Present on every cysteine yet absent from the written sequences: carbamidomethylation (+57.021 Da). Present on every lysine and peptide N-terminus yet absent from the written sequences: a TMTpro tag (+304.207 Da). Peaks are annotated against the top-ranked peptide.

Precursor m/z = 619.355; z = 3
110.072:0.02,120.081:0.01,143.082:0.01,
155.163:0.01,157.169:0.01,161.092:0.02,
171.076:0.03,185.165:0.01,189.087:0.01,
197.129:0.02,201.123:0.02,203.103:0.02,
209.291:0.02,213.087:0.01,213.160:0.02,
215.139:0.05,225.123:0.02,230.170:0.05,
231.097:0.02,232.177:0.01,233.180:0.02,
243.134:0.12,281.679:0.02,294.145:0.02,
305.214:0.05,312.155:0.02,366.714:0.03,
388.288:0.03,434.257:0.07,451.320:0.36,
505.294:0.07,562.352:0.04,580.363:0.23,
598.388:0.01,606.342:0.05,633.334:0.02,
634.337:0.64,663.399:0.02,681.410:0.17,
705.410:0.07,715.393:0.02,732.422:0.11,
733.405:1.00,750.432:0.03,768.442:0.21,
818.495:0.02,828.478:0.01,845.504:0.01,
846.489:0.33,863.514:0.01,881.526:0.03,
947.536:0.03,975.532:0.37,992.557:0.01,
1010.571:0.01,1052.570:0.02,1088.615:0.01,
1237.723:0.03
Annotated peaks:
ion	m/z
y1	451.320
y2	580.363
y3	681.410
y4	768.442
y5	881.526
y6	1010.571
b1	434.257
b2	505.294
b3	634.337
b4	733.405
b5	846.489
b6	975.532
b7	1088.615
y2-H2O	562.352
y2-H2O++	281.679
y3-H2O	663.399
y4-H2O	750.432
y5-H2O	863.514
y6-H2O	992.557
b4-H2O	715.393
b5-H2O	828.478
a3	606.342
a4	705.410
a5	818.495
a6	947.536
ST-CO internal	161.092
ST-H2O internal	171.076
VL-CO internal	185.165
ST internal	189.087
LS internal	201.123
TE-CO internal	203.103
TE-H2O internal	213.087
VL internal	213.160
LE-CO internal	215.139
LE-H2O internal	225.123
TE internal	231.097
LE internal	243.134
whole tag	305.214
Top candidate: EAEVLELSTEK
Match confidence: 99%
PTMs: only the fixed ones
Monoisotopic mass: 1855.0436 Da
Bond coverage: 10 of 10
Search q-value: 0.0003
Source protein: Titin (TTN, A0A9F5I8Y1)
Organism: Python bivittatus
Residues the ladder does not order: none

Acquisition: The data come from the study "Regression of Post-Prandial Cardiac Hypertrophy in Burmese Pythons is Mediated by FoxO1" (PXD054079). Sample organism: Python bivittatus. Sample details: material: heart ventricle tissue; mixed: pooled feeding timepoints (TMT multiplex). Peptides were generated by digestion with trypsin. Spectra were acquired on Q Exactive HF-X. These are deconvoluted peaks, so an ion of higher charge, the precursor included, can appear at its 1+ m/z.